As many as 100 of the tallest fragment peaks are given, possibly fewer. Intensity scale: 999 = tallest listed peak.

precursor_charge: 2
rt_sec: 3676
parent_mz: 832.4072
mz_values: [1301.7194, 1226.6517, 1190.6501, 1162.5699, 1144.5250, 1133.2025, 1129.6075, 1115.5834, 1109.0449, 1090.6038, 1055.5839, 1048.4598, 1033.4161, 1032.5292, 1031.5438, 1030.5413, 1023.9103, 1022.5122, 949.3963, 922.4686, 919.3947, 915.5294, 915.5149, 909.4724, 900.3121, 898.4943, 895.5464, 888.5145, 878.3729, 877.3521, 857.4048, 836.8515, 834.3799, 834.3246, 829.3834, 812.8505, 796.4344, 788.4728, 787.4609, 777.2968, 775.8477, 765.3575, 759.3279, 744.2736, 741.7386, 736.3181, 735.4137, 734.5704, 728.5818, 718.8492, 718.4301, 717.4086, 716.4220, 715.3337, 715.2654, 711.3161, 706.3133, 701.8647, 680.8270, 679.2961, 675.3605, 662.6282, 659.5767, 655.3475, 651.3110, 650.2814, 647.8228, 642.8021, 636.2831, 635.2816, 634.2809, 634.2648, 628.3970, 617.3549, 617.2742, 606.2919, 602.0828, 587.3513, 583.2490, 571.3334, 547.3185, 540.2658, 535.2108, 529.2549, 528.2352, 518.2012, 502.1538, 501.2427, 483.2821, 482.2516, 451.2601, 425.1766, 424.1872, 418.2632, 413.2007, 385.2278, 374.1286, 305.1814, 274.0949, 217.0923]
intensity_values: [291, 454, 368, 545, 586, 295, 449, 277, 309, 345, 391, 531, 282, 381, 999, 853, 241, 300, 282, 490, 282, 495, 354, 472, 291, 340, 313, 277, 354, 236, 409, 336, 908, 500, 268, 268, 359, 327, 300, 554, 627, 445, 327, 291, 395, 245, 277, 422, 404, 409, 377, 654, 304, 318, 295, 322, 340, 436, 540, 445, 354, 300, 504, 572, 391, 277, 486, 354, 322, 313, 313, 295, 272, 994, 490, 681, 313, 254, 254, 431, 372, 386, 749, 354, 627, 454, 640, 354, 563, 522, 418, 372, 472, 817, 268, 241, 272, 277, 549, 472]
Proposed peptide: FDSANVDQAVAGALASK
Posterior probability: 0.99
Formula: C71H114N20O26
Precursor error: -12.9 ppm
Matched intensity: 19%
Cleavages seen: 8 of 16
Precursor neutral mass: 1662.800 Da
Termini: one end was not made by the enzyme
Assigned peaks: [(305.1814, "y3"), (418.2632, "y4"), (617.3549, "y7"), (716.4220, "y8"), (787.4609, "y9"), (915.5294, "y10"), (1030.5413, "y11"), (1129.6075, "y12"), (535.2108, "b5"), (634.2809, "b6"), (877.3521, "b8"), (385.2278, "y9-H2O^2"), (898.4943, "y10-NH3"), (1226.6517, "y13-NH3"), (1031.5438, "y11 M+1")]

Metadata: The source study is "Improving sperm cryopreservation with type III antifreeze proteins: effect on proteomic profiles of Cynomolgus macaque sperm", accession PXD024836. The protein sample was treated with trypsin for digestion. MS instrument: timsTOF Pro.